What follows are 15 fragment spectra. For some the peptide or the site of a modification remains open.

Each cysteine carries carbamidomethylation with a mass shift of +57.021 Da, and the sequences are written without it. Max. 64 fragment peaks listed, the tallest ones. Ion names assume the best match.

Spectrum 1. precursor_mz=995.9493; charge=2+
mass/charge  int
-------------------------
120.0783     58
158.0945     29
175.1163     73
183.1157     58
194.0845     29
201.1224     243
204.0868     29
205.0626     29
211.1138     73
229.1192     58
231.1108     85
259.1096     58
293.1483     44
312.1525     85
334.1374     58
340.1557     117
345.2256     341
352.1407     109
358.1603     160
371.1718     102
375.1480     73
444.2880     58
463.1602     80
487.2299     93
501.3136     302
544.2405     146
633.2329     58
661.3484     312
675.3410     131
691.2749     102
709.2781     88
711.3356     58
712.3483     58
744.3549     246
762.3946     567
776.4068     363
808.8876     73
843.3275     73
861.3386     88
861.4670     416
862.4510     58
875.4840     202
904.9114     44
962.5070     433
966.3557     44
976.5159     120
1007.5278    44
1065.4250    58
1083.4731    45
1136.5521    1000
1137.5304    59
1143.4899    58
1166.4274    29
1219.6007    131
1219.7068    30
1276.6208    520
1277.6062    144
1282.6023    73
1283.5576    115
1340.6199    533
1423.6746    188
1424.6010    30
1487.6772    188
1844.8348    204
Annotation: nothing assigned
Plausible peptides: unassigned

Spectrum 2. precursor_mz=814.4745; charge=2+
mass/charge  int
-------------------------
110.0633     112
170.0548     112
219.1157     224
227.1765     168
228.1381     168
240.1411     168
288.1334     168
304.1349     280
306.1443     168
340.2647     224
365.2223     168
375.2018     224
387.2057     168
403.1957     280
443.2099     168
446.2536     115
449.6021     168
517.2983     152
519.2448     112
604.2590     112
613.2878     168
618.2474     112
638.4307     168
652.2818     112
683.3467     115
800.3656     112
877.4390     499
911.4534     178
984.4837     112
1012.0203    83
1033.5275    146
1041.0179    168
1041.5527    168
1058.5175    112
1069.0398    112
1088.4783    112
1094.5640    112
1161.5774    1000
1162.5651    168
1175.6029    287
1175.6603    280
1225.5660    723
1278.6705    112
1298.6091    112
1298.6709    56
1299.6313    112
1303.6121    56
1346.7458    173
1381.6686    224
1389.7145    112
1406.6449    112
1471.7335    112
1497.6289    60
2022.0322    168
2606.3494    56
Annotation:
* 877.4390 = y7
* 1175.6029 = y10
* 340.2647 = b3
* 227.1765 = b2
* 638.4307 = b6
Plausible peptides:
1. ILLLGQIPNTNIYR: 35%

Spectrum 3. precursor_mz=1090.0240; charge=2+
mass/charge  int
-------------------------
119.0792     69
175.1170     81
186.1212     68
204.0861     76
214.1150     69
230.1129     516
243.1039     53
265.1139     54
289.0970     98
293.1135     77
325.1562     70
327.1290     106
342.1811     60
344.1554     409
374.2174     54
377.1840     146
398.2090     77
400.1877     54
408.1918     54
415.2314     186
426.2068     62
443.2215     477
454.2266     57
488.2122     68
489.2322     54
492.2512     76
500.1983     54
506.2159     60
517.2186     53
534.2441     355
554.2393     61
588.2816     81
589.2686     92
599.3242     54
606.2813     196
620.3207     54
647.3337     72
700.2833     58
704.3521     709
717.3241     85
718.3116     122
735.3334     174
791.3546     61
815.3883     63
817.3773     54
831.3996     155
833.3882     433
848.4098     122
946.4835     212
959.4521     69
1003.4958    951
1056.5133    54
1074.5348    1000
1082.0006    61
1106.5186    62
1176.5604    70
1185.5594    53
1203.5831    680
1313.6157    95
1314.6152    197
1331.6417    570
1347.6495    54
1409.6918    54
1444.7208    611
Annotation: nothing assigned
Plausible peptides: unidentified

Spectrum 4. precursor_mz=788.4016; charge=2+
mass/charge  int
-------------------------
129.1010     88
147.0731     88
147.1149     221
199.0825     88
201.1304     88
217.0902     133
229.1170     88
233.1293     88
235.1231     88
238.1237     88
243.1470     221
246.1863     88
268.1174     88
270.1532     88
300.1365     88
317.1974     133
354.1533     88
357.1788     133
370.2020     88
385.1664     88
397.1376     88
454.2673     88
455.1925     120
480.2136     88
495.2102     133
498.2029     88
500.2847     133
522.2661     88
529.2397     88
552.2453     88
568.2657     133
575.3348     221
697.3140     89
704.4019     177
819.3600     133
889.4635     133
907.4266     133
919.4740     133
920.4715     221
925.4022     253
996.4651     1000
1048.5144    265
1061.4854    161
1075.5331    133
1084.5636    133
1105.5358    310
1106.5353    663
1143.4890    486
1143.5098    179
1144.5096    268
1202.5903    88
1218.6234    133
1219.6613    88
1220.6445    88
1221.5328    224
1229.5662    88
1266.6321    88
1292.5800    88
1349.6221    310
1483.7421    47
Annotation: nothing assigned
Plausible peptides: unassigned

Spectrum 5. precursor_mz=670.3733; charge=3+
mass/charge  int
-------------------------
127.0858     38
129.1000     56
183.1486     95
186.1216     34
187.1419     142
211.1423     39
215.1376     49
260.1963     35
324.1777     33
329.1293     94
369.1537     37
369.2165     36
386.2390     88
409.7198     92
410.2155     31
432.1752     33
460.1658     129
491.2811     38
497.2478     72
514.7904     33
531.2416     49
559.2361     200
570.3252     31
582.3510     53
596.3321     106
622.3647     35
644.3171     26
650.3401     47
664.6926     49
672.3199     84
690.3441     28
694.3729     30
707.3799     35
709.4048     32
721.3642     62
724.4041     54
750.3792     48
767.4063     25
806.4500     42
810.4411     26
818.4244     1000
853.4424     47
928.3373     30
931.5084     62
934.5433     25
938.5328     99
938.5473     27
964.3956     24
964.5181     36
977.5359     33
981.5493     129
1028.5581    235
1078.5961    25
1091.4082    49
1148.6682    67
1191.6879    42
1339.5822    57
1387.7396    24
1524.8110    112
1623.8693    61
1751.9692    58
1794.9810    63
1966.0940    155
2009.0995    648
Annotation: nothing assigned
Plausible peptides: no confident match

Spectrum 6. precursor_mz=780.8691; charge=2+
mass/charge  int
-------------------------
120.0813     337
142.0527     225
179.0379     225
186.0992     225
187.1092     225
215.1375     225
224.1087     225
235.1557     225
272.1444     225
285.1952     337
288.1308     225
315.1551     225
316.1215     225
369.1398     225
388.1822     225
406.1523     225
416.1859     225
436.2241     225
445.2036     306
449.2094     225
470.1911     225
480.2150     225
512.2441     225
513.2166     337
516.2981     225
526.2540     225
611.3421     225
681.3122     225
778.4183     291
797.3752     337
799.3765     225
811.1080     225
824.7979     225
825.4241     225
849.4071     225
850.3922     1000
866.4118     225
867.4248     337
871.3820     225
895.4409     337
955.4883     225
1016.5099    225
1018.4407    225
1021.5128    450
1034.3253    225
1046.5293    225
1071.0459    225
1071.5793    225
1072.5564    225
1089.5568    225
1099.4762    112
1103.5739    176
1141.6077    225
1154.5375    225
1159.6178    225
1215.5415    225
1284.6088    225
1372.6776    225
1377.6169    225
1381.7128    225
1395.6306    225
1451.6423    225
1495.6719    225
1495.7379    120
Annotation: nothing assigned
Plausible peptides: no peptide assigned

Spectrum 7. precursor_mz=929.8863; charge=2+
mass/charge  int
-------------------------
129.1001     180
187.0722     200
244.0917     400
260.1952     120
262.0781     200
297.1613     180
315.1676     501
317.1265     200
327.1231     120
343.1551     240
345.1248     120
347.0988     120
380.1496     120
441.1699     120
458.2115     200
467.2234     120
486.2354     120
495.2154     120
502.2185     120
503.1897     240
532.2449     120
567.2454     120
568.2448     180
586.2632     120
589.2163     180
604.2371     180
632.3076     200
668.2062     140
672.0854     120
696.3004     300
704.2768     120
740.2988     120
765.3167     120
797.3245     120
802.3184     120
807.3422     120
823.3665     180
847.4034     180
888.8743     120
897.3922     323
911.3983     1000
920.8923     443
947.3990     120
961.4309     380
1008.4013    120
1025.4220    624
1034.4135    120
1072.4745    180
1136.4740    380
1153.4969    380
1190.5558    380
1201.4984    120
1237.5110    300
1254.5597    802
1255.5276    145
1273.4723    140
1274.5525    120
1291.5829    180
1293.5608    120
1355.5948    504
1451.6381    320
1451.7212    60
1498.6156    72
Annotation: nothing assigned
Plausible peptides: unassigned

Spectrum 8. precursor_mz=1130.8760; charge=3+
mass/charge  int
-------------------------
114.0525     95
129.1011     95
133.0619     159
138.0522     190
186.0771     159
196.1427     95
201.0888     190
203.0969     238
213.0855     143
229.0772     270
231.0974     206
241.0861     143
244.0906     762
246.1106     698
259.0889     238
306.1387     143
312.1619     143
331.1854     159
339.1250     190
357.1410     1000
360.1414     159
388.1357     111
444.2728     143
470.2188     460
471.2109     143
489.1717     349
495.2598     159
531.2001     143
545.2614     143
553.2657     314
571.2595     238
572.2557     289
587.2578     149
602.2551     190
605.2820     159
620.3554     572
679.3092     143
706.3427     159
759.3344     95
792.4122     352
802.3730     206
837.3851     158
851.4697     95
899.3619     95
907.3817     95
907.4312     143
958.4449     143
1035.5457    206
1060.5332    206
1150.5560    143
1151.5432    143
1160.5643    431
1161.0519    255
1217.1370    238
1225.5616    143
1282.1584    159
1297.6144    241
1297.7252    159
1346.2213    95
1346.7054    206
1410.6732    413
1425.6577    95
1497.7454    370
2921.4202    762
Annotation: nothing assigned
Plausible peptides: no peptide assigned

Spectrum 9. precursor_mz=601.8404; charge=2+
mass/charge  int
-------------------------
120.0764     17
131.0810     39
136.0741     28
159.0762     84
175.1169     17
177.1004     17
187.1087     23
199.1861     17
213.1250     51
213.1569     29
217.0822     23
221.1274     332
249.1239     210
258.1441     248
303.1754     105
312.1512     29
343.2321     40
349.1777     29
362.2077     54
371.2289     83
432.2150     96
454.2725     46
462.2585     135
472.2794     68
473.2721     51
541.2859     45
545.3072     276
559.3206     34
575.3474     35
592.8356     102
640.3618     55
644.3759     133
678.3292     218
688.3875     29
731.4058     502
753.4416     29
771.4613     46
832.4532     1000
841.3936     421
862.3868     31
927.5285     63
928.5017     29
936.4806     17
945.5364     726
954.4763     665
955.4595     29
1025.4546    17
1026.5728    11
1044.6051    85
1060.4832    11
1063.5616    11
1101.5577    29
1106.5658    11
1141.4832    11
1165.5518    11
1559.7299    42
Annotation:
* 832.4532 = y8
* 945.5364 = y9
* 258.1441 = b3
* 592.8356 = precursor-H2O++
* 371.2289 = b4
* 927.5285 = y9-H2O
* 473.2721 = y9++
* 343.2321 = a4
* 349.1777 = y3
* 928.5017 = y9-NH3
* 175.1169 = y1
Plausible peptides:
1. VASISSPVISSR: 40%

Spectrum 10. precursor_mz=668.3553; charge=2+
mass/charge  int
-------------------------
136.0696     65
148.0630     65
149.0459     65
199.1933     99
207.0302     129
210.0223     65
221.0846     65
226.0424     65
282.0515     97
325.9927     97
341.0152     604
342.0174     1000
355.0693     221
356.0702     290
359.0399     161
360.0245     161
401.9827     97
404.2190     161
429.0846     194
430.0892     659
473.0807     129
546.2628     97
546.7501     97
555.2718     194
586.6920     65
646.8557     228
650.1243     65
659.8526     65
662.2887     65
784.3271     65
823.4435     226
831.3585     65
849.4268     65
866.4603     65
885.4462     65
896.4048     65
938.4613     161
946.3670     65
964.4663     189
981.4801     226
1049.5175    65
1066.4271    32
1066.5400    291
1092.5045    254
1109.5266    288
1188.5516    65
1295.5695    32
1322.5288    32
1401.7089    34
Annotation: nothing assigned
Plausible peptides: unknown

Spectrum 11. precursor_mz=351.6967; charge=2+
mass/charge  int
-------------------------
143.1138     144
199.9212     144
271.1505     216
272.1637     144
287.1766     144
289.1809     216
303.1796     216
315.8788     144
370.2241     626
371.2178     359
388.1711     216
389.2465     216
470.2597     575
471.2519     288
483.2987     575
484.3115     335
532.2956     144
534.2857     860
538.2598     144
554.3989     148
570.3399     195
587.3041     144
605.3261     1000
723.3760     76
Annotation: nothing assigned
Plausible peptides: no confident match

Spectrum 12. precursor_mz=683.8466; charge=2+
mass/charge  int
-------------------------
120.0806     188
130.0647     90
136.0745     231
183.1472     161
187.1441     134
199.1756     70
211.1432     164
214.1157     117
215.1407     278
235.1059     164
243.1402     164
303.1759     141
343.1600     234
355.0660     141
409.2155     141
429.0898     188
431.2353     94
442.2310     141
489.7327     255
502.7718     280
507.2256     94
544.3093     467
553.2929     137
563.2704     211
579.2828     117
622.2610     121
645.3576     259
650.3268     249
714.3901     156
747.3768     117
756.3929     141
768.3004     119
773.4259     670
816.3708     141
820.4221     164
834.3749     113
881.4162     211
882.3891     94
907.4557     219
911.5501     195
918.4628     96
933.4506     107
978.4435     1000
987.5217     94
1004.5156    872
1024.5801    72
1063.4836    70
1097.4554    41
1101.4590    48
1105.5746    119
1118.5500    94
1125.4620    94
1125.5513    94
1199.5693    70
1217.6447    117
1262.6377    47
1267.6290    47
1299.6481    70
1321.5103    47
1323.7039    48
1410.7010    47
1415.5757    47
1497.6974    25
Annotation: nothing assigned
Plausible peptides: none found

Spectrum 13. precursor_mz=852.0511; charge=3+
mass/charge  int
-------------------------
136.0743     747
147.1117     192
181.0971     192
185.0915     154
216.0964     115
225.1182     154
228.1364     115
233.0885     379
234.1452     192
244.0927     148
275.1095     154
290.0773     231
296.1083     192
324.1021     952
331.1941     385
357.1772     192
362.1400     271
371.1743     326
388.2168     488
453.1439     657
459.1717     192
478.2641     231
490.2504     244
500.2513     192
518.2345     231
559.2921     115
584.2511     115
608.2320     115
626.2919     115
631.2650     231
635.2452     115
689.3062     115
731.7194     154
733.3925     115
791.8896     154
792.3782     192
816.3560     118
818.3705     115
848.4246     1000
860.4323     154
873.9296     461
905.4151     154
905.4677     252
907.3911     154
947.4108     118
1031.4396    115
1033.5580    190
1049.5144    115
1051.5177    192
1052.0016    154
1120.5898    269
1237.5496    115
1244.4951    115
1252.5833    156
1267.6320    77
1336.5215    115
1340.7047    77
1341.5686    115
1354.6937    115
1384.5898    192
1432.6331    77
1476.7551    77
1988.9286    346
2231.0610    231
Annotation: nothing assigned
Plausible peptides: no peptide assigned

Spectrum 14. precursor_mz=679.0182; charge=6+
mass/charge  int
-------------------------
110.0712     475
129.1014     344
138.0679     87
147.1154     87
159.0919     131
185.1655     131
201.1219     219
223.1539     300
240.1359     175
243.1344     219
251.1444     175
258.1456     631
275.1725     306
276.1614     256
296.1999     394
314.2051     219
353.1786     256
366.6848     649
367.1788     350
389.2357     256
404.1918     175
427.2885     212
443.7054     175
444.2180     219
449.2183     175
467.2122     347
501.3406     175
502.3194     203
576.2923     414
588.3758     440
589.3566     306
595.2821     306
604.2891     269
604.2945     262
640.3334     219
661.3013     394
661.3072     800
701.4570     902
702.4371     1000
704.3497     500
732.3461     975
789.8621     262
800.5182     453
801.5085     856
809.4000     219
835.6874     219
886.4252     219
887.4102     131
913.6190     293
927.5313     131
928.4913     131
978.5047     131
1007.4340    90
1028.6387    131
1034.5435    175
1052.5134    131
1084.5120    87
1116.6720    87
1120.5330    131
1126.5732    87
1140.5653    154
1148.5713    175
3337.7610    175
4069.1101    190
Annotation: nothing assigned
Plausible peptides: unknown

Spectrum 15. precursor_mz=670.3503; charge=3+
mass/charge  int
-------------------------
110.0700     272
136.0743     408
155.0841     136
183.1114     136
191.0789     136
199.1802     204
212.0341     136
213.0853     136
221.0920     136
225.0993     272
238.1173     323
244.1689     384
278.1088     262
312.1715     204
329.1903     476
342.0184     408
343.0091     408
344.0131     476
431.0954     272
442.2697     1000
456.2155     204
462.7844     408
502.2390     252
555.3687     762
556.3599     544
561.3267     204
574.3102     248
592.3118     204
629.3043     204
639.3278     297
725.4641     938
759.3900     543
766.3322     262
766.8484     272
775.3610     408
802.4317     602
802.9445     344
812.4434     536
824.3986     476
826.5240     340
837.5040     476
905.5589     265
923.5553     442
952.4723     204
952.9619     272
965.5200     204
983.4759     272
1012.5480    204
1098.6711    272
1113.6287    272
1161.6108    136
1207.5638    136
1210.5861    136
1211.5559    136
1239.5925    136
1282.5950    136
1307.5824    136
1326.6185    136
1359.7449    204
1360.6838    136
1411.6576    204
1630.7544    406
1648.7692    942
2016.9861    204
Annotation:
* 802.4317 = y14++
* 812.4434 = y7
* 136.0743 = imm(Y)
* 244.1689 = y2
* 1113.6287 = y10
* 278.1088 = b2
* 1012.5480 = y9
* 1359.7449 = y12
Plausible peptides:
1. YNQPFFVTSLPDDKIPK: 80%

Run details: The sample comes from Sus scrofa domesticus. Sperm pellets extracted in urea/thiourea/CHAPS buffer, cleaned by 1D SDS-PAGE, in-gel trypsin digestion; nanoLC C18 180 min gradient on TripleTOF 5600, data-dependent acquisition for the spectral library and SWATH for quantification. The sample: material: spermatozoa. For digestion, trypsin was used. Acquisition was done on TripleTOF 5600.